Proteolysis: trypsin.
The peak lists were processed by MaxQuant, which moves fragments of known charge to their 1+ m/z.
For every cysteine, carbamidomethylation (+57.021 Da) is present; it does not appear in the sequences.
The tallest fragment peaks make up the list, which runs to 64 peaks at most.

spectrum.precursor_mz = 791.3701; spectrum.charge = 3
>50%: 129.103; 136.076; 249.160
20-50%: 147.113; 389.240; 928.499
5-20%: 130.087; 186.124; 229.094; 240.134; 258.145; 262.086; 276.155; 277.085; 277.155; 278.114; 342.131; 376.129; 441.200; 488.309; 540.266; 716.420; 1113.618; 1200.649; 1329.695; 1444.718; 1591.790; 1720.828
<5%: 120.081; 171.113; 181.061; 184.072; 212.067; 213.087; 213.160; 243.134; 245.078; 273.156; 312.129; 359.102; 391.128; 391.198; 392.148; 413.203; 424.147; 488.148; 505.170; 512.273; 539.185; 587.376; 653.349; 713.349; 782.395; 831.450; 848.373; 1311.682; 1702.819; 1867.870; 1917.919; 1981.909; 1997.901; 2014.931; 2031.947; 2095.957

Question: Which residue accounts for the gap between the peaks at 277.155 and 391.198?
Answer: The residue matching the gap of 114.043 is asparagine (N), residue mass 114.043.

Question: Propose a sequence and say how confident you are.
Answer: {"LYNNM(ox)EFDESGKPDEVVLEK": 0.99}

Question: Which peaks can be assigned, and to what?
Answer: 120.081 immonium F, 129.103 y1-H2O, 130.087 y1-NH3, 136.076 immonium Y, 147.113 y1, 186.124 GK internal, 213.087 PD internal, 213.160 VL internal, 229.094 NN internal, 243.134 LE internal, 245.078 DE internal, 249.160 a2, 258.145 y2-H2O, 262.086 NM(ox) internal, 273.156 SGK internal, 276.155 y2, 277.085 M(ox)E internal, 277.155 b2, 278.114 YN internal, 342.131 PDE internal, 376.129 NNM(ox) internal, 389.240 y3, 391.128 NM(ox)E internal, 391.198 b3, 392.148 EFD internal, 441.200 PDEV internal, 488.309 y4, 505.170 NNM(ox)E internal, 539.185 M(ox)EFD internal, 540.266 PDEVV internal, 587.376 y5, 653.349 PDEVVL internal, 716.420 y6, 831.450 y7, 928.499 y8, 1113.618 y10, 1200.649 y11, 1311.682 y12-H2O, 1329.695 y12, 1444.718 y13, 1591.790 y14, 1702.819 y15-H2O, 1720.828 y15, 1867.870 y16, 1917.919 y17-CH4SO, 1981.909 y17, 2031.947 y18-CH4SO, 2095.957 y18

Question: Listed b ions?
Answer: b2 and b3.

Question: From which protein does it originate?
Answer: DNA helicase (LOC118267387, A0A9R0D1R2, Spodoptera frugiperda), residues 1153 to 1172 (other genes whose proteins hold it: 1).